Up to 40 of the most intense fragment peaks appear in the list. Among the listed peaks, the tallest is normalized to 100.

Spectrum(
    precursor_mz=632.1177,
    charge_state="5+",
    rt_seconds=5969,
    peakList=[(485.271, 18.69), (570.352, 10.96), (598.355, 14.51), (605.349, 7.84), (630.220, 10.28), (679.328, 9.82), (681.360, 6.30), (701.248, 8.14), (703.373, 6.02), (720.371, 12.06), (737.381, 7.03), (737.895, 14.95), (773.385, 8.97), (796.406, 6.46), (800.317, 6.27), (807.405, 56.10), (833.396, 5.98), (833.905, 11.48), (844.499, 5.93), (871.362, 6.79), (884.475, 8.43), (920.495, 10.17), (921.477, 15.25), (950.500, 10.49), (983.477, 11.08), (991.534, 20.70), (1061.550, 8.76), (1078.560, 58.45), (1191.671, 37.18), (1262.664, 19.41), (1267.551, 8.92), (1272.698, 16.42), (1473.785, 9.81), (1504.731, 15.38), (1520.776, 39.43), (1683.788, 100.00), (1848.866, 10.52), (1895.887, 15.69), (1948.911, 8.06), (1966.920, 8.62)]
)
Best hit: KVADALTNAVAHVDDM[Dioxidation]PNALSALSDLHAHK
P(correct): 85%
Modified residues: dioxidation on M16 | Formula: C134H218N40O46S | Calculated mass: 3155.5670 Da | Explained intensity: 76% | Bond coverage: 15 of 29 | Measured neutral mass: 3155.552 Da
Assignments: 1683.788 = b16, 1078.560 = y10, 807.405 = y7, 1520.776 = b15, 1191.671 = b12, 991.534 = y9, 1262.664 = y12, 485.271 = b5, 1272.698 = b13-H2O, 598.355 = b6, 720.371 = y6, 833.905 = b16-NH3++, 983.477 = b19++, 1848.866 = y17-H2O, 920.495 = y8, 1473.785 = y14, 1061.550 = y10-NH3, 884.475 = b9, 1948.911 = b19-NH3, 605.349 = y5, 737.381 = y14++, 796.406 = b8-NH3, 703.373 = b14++, 833.396 = b16-H2O++

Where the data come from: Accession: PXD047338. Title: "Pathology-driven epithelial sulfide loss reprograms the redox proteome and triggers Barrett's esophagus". The sample was obtained from Homo sapiens. Recorded for this sample: material: esophageal biopsy. Digestion of the proteins employed trypsin. The data come from timsTOF Pro 2.